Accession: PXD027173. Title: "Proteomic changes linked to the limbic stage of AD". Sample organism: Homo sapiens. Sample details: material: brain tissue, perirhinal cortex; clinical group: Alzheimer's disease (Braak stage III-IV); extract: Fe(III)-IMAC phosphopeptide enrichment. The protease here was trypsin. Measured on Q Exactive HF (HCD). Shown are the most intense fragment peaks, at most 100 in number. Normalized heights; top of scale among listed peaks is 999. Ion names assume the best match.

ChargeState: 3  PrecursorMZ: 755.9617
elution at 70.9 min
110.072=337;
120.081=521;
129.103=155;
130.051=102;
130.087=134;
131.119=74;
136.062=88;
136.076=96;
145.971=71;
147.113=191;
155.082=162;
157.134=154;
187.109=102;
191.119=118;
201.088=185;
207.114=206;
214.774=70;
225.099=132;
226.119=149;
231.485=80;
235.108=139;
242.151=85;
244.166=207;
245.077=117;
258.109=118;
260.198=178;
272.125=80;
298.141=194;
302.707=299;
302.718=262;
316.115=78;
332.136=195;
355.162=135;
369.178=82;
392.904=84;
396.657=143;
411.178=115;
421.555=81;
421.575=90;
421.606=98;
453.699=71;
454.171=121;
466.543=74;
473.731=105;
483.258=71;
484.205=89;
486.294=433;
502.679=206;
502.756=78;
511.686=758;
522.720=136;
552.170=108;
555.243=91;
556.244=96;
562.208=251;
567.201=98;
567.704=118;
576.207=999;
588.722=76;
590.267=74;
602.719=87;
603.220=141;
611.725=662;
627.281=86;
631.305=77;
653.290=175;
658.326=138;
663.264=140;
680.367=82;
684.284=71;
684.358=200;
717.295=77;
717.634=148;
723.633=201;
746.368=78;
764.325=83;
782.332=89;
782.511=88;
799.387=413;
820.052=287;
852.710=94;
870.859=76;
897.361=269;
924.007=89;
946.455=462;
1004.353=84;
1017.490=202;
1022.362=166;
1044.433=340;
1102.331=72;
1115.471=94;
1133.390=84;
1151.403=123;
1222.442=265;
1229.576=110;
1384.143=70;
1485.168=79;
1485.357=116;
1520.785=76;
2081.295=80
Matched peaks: 147.11 y1, 260.20 y2, 486.29 y4, 653.29 y5, 782.33 y6, 897.36 y7, 1044.43 y8, 522.72 y8²⁺, 1115.47 y9, 225.10 b2, 411.18 b3, 663.26 b5, 332.14 b5²⁺, 396.66 b6²⁺, 454.17 b7²⁺, 1022.36 b8, 511.69 b8²⁺, 1151.40 b9, 576.21 b9²⁺, 1222.44 b10, 611.73 b10²⁺, 129.10 y1-H2O, 130.09 y1-NH3, 684.36 y6-H3PO4, 764.33 y6-H2O, 799.39 y7-H3PO4, 946.46 y8-H3PO4, 473.73 y8-H3PO4²⁺, 1017.49 y9-H3PO4, 1004.35 b8-H2O, 502.68 b8-H2O²⁺, 1133.39 b9-H2O, 567.20 b9-H2O²⁺, 602.72 b10-H2O²⁺, 201.09 EA internal, 245.08 DE internal, 316.12 DEA internal, 110.07 Imm-H, 120.08 Imm-F, 567.70 b9-H2O²⁺ iso1
Plausible peptides:
  HSWHDEDDEAFDES[+79.9663]PELK (confidence 0.99)
PTMs: phosphorylation on S14 | Theoretical neutral mass: 2264.8536 Da | Species: Homo sapiens | Observed mass: 2264.863 Da | Order taken from the database: H1-S2, H4-D5, P15-E16